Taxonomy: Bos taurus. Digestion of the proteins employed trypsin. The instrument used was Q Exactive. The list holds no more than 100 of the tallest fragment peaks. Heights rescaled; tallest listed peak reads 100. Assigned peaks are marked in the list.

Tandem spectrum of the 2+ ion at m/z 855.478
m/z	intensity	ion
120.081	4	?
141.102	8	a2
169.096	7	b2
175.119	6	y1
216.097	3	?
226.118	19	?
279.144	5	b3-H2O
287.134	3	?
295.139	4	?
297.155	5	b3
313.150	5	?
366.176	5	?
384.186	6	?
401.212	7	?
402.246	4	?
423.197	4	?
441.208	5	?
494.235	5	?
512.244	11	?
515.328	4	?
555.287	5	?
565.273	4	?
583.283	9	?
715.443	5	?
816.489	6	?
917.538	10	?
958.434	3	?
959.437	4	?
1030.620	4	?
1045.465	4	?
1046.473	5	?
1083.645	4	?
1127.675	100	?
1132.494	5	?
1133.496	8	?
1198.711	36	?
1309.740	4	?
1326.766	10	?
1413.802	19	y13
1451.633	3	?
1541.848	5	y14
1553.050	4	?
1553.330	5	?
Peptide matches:
* APQVDVDKAVAELKAR	possible, 60%
* another sequence or form	possible, 40%
Precursor neutral mass: 1708.941 Da